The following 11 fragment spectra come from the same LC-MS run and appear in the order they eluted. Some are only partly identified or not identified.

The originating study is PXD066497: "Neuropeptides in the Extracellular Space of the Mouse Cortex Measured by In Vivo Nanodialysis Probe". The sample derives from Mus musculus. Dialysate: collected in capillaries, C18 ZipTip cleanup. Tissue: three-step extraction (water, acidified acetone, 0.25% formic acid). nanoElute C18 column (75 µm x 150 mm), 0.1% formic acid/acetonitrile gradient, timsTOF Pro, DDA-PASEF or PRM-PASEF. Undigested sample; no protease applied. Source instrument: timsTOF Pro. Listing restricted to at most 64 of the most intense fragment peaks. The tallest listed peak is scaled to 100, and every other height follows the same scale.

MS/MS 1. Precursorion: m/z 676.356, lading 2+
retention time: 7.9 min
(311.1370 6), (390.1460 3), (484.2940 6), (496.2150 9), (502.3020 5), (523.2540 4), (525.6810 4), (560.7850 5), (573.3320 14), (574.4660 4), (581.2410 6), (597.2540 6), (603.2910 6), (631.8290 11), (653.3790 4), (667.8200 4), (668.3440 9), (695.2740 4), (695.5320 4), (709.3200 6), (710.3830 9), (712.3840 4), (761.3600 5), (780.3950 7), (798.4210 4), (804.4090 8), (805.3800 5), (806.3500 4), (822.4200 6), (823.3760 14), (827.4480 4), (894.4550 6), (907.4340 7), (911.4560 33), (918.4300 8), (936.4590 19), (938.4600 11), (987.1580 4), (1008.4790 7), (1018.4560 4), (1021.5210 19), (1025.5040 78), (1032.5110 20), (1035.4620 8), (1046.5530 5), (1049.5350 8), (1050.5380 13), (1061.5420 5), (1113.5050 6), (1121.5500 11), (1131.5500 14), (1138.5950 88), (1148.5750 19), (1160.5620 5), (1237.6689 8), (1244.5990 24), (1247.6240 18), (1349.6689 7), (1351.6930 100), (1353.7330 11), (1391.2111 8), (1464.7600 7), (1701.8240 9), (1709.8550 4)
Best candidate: NVINGGSHAGNKLA
Certainty: high
What each peak is: {"p": 1351.6930, "y(12)": 1138.5950, "y(11)": 1025.5040, "y(10)": 911.4560, "b(12)-H2O": 1131.5500, "y(6)": 573.3320, "y(12)-NH3": 1121.5500, "b(13) 2+": 631.8290, "y(7)": 710.3830, "y(13)": 1237.6689, "y(8)-NH3": 780.3950, "y(11)-NH3": 1008.4790, "b(10)": 907.4340, "y(10)-NH3": 894.4550, "b(8)-H2O": 761.3600, "y(12)-H2O 2+": 560.7850, "y(5)": 502.3020}

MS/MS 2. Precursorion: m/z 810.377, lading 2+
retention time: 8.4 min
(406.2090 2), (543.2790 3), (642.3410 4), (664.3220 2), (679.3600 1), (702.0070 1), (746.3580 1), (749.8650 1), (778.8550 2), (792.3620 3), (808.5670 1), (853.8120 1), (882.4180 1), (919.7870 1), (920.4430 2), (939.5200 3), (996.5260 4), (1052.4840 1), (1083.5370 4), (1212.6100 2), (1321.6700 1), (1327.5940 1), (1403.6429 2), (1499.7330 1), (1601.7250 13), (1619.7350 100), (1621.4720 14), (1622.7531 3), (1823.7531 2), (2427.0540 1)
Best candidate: EYDESGPSIVHRKC
Certainty: fairly high
What each peak is: {"p": 1619.7350, "y(5)": 642.3410, "y(8)": 939.5200, "y(4)": 543.2790, "y(11)": 1212.6100, "y(12) 2+": 664.3220, "b(13) 2+": 749.8650}

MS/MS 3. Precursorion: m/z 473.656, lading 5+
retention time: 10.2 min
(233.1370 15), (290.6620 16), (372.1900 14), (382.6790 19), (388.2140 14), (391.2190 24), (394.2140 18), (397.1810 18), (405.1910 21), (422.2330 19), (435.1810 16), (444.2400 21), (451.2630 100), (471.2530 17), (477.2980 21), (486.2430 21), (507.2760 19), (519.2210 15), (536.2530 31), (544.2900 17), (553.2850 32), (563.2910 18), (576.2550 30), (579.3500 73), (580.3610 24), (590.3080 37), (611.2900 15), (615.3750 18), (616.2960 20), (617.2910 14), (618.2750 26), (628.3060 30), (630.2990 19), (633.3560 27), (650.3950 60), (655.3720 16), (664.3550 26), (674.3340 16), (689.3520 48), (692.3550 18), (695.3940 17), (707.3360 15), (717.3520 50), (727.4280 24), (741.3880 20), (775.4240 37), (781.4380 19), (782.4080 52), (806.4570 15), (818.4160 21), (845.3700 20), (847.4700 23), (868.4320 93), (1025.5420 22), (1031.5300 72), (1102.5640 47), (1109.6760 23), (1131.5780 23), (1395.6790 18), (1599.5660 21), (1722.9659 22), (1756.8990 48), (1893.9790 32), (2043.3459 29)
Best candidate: GKEGVHGGGLNKKAYSMAKYLR
Certainty: fairly high
What each peak is: {"y(3)": 451.2630, "y(4)": 579.3500, "y(8)": 1031.5300, "y(5)": 650.3950, "y(9)": 1102.5640, "b(6)-H2O": 590.3080, "y(17)": 1893.9790, "y(5)-NH3": 633.3560, "y(6) 2+": 391.2190, "y(19) 2+": 1025.5420, "y(6)": 781.4380, "b(5)": 471.2530, "b(4)": 372.1900}

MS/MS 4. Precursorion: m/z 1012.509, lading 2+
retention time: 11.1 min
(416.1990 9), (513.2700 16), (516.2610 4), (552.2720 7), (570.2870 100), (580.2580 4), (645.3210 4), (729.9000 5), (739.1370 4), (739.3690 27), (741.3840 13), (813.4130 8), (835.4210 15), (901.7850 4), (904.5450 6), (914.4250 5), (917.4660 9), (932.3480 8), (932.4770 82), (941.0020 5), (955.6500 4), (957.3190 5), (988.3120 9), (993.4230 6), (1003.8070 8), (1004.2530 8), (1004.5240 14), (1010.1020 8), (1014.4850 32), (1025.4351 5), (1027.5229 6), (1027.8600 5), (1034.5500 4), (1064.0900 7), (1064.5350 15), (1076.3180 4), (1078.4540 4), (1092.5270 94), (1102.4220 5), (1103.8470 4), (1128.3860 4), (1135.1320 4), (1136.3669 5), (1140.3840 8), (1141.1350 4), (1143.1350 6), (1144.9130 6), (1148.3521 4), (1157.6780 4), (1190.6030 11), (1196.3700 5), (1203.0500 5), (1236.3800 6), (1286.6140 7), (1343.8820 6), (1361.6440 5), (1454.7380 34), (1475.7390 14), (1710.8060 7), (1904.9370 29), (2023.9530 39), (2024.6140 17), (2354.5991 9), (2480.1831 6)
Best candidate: DLQRPEPQQPPPAPGPGAAT
Certainty: fairly high
What each peak is: {"y(7)": 570.2870, "b(9)": 1092.5270, "y(11)": 932.4770, "b(13)": 1454.7380, "b(19)": 1904.9370, "b(6)": 739.3690, "b(4)": 513.2700, "a(9)": 1064.5350, "y(10)": 835.4210, "b(18) 2+": 917.4660, "y(7)-H2O": 552.2720, "b(11)": 1286.6140}

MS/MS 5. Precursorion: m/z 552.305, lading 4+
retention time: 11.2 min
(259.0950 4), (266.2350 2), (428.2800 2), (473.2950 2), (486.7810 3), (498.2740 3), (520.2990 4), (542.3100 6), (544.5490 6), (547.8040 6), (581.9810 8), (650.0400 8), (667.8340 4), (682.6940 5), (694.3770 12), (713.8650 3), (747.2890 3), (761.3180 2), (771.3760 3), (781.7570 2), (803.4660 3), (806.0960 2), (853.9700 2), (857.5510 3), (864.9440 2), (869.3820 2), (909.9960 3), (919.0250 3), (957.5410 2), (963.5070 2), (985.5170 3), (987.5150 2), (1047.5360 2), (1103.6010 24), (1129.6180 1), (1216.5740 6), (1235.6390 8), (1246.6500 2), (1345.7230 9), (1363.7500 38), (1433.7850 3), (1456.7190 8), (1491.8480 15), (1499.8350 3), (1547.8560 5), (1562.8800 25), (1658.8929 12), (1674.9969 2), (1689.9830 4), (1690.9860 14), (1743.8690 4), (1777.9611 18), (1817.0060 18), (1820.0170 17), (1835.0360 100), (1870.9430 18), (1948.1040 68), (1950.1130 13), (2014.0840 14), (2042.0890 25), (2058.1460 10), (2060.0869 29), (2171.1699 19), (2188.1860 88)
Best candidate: EELGSKAKFAGRSFRNPLAK
Certainty: fairly high
What each peak is: {"y(17)": 1835.0360, "y(18)": 1948.1040, "y(12)": 1363.7500, "b(19)": 2060.0869, "y(14)": 1562.8800, "b(19)-H2O": 2042.0890, "p 2+": 1103.6010, "y(17)-H2O": 1817.0060, "y(13)": 1491.8480, "y(15)": 1690.9860, "y(12)-H2O": 1345.7230, "y(18) 3+": 650.0400, "p-H2O 4+": 547.8040, "b(2)": 259.0950, "y(4)": 428.2800}

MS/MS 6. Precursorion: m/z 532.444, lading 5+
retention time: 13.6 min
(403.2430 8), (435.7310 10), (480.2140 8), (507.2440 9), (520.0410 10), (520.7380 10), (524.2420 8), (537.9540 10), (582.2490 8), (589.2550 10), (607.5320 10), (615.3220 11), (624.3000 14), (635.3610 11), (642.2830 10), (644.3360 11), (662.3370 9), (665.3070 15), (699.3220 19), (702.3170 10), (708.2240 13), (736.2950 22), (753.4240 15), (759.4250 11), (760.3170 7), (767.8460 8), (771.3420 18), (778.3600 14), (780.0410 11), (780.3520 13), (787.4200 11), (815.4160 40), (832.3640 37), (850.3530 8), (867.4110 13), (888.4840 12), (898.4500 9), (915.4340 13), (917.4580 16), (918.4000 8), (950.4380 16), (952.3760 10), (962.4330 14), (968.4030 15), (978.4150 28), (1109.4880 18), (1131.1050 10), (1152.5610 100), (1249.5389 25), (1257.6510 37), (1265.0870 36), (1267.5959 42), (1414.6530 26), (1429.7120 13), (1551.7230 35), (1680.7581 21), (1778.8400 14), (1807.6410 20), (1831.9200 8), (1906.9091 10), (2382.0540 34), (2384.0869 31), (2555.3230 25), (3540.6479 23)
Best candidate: [+42.0106]-SFGRDMELEHFDERDKAQRYS
Certainty: fairly high
What each peak is: {"y(9)": 1152.5610, "y(10)": 1267.5959, "y(13)-NH3 2+": 832.3640, "y(20) 2+": 1265.0870, "y(12)": 1551.7230, "y(19)": 2382.0540, "b(8)": 978.4150, "y(11)": 1414.6530, "b(6)": 736.2950, "y(13)": 1680.7581, "y(11)-NH3 2+": 699.3220, "y(5)": 624.3000, "y(7)": 867.4110, "y(12)-NH3 2+": 767.8460}

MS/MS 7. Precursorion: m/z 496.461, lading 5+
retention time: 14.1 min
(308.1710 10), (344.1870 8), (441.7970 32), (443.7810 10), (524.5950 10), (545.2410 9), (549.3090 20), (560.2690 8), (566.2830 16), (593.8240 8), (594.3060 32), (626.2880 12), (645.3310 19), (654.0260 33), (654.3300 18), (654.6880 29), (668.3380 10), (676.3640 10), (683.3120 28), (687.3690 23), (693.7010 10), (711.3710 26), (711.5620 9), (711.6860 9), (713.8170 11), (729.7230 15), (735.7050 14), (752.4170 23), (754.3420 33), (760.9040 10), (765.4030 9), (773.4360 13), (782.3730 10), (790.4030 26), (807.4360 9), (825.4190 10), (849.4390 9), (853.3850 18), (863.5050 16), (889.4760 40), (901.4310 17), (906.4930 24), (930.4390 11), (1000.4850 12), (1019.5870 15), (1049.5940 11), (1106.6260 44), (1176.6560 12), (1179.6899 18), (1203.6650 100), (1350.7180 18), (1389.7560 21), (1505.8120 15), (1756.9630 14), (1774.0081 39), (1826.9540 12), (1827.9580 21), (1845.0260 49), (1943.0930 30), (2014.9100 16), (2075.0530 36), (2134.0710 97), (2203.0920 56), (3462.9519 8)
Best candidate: AGFAGDDAPRAVFPSIVGRPRHQG
Certainty: high
What each peak is: {"y(11)": 1203.6650, "y(17)": 1845.0260, "y(10)": 1106.6260, "y(8)-NH3": 889.4760, "y(16)": 1774.0081, "y(19)": 2075.0530, "y(18) 3+": 654.0260, "y(5)": 594.3060, "y(7)-NH3": 790.4030, "y(20) 3+": 711.3710, "y(8)": 906.4930, "y(14)-NH3 2+": 752.4170, "y(12)": 1350.7180, "y(9)": 1019.5870, "y(16)-NH3": 1756.9630, "y(7)": 807.4360, "y(11)-NH3 2+": 593.8240}

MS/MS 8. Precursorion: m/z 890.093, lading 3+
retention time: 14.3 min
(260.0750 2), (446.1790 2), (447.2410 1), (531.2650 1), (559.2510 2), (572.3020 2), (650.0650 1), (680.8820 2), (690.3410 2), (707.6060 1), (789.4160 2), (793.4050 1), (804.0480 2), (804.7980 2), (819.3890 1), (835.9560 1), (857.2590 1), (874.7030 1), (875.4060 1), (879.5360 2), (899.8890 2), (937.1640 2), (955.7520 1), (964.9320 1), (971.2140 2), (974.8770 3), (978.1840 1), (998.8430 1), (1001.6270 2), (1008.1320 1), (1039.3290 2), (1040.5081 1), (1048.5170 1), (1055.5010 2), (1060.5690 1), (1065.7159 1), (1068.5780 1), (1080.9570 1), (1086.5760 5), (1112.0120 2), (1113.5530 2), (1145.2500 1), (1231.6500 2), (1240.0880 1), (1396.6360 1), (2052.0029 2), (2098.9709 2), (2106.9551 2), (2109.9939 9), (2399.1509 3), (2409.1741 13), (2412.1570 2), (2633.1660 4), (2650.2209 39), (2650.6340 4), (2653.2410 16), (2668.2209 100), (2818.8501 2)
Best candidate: QMWISKQEYDESGPSIVHRKCF
Certainty: fairly high
What each peak is: {"y(20)": 2409.1741, "y(18)": 2109.9939, "y(9)": 1086.5760, "y(5)": 690.3410, "y(18) 2+": 1055.5010, "b(3)": 446.1790, "y(10) 2+": 572.3020, "y(6)": 789.4160, "b(18)-NH3": 2098.9709, "y(9)-H2O": 1068.5780, "y(15)-NH3 2+": 875.4060, "y(14) 2+": 819.3890}

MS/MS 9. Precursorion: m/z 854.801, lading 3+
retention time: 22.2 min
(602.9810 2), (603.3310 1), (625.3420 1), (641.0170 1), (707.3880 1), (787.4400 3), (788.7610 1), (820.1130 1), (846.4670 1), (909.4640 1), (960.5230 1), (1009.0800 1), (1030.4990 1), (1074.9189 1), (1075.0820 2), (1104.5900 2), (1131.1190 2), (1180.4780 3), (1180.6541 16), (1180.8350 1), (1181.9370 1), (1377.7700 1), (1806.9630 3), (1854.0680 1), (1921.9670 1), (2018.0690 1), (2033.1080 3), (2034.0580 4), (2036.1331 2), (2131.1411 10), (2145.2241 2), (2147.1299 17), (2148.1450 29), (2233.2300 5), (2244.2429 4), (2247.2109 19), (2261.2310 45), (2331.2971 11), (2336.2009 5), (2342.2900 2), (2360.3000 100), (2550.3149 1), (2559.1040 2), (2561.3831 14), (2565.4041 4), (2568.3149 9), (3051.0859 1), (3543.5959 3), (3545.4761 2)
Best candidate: MRRLPPQQIEKNLSDLIDLVPS
Certainty: fairly high
What each peak is: {"b(20)": 2360.3000, "b(19)": 2261.2310, "b(18)": 2148.1450, "b(20) 2+": 1180.6541, "a(19)": 2233.2300, "b(15)": 1806.9630, "b(17)": 2033.1080, "b(19) 2+": 1131.1190, "b(20)-H2O": 2342.2900, "b(11)": 1377.7700, "b(10) 2+": 625.3420, "b(16) 2+": 960.5230, "b(14) 2+": 846.4670}

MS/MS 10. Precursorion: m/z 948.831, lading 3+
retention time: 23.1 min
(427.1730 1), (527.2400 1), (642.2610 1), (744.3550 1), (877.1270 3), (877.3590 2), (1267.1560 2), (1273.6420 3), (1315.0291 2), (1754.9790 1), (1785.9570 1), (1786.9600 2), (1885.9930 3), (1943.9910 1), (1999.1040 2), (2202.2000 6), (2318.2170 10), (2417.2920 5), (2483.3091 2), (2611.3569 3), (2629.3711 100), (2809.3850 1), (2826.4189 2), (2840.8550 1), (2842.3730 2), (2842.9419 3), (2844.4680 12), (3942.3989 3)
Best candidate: QSSRTEITELRRSVQNLEIELQSQ
Certainty: low
What each peak is: {"y(22)": 2629.3711, "p": 2844.4680, "b(16)": 1885.9930, "b(22)": 2611.3569, "y(22) 3+": 877.1270, "b(17)": 1999.1040, "b(21)": 2483.3091}

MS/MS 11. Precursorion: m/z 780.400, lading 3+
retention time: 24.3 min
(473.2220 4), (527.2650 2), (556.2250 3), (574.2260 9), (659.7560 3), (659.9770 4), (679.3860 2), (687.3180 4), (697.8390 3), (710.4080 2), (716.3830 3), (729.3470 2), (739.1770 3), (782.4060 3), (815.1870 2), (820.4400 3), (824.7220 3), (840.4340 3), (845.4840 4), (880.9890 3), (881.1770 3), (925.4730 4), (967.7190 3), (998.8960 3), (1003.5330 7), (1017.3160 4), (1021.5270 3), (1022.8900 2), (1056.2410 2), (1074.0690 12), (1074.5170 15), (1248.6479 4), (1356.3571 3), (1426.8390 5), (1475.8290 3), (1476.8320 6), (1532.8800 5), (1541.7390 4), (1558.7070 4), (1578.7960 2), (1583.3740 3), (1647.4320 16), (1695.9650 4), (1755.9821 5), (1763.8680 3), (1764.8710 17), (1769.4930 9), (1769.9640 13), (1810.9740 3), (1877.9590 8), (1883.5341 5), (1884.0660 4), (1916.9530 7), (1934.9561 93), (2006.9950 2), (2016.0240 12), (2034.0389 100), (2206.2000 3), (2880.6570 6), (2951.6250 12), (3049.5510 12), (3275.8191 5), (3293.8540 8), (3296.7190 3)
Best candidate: ESDELIGQKVSHALAEGLGVIAC
Certainty: fairly high
What each peak is: {"b(20)": 2034.0389, "b(19)": 1934.9561, "b(17)": 1764.8710, "b(21) 2+": 1074.0690, "b(20)-H2O": 2016.0240, "b(5)": 574.2260, "b(18)": 1877.9590, "b(19)-H2O": 1916.9530, "b(6)": 687.3180, "b(13) 2+": 697.8390, "b(5)-H2O": 556.2250, "b(15)": 1578.7960}